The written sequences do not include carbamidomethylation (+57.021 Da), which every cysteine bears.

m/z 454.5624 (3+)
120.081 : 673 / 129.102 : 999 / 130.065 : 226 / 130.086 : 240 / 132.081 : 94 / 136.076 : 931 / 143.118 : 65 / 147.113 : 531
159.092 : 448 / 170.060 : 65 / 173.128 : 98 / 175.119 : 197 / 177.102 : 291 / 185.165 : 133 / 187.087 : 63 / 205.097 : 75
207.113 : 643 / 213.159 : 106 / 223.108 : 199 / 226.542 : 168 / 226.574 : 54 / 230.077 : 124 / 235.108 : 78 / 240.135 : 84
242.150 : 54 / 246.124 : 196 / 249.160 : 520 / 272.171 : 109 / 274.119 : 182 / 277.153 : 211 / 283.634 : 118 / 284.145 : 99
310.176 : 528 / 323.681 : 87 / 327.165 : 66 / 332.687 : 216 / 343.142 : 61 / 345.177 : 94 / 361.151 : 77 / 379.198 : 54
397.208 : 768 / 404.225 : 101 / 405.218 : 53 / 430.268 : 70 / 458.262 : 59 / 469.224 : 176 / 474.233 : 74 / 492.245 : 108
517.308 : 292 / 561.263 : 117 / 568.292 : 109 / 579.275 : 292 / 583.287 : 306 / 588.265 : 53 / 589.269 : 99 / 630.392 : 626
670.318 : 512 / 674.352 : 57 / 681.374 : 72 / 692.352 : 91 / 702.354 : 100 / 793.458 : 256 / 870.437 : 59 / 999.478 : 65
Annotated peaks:
120.081	immonium F
129.102	y1-H2O
130.086	y1-NH3
136.076	immonium Y
147.113	y1
159.092	immonium W
207.113	a2
235.108	b2
246.124	int SW-CO
274.119	int SW
283.634	y4-NH3^2
310.176	y2
327.165	int KES-H2O
343.142	int SWS-H2O
345.177	int KES
361.151	int SWS
379.198	y3-H2O
397.208	y3
458.262	int KESL
474.233	b4-H2O
492.245	b4
561.263	b5-H2O
579.275	b5
583.287	y4
670.318	y5
674.352	b6-H2O
870.437	y7
999.478	y8
ID: SFKESLSWSYK
Estimated probability: 0.99
Runners-up: nothing close
Modified residues: none
Chemical formula: C64H92N14O19
Monoisotopic mass: 1360.6663 Da
Precursor mass error: -0.7 ppm
Share of listed intensity explained: 61%
From protein: ABC-type nitrate/sulfonate/bicarbonate transport system, periplasmic component (Ferpe_0283, H9UA81)
Measured neutral mass: 1360.665 Da
Order not shown by the fragments: S1-F2
Apparently also in the isolation window: LYILQTR (2+, m/z 453.77): y1 175.119, b2 277.153, y3 404.225, y4 517.308, y5 630.392, y6 793.458

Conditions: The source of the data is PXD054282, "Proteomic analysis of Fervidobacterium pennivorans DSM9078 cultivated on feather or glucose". This one is from Fervidobacterium pennivorans DSM 9078. Sample conditions: strain: DSM 9078; genome: CP003260. The digestion used trypsin. Recorded on Orbitrap Exploris 480.